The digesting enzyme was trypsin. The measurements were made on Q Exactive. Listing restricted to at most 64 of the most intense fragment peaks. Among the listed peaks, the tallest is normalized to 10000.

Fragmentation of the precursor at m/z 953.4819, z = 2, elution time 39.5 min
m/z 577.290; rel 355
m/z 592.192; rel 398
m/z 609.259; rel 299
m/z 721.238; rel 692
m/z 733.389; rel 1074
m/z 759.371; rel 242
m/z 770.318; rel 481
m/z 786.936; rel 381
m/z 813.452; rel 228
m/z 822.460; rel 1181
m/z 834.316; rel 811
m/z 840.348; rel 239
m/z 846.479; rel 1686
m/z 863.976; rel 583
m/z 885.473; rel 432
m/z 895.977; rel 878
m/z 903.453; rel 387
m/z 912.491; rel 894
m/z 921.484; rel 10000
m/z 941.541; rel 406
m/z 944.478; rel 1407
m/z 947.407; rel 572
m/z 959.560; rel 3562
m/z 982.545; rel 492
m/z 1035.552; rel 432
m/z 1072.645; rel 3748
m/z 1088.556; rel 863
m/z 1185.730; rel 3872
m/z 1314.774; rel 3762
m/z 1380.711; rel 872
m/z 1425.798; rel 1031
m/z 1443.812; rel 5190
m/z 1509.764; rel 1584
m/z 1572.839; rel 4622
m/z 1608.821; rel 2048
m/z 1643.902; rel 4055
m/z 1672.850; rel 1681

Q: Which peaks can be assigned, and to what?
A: parent-CH4SO++ = 921.484, y12 = 1443.812, y13 = 1572.839, y14 = 1643.902, y10 = 1185.730, y11 = 1314.774, y9 = 1072.645, y8 = 959.560, b14-CH4SO = 1608.821, y7 = 846.479, b14 = 1672.850, b13-CH4SO = 1509.764, parent-H2O++ = 944.478, y14++ = 822.460, y6 = 733.389, y12-H2O = 1425.798, y15++ = 895.977, b12-CH4SO = 1380.711, b7 = 834.316, b6 = 721.238, y15-CH4SO++ = 863.976, b8 = 947.407, y8-H2O = 941.541, b5 = 592.192, y13++ = 786.936, y5 = 577.290, y14-H2O++ = 813.452

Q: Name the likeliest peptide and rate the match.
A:
* DM[+15.9949]AEEELIILRDEVSK 99%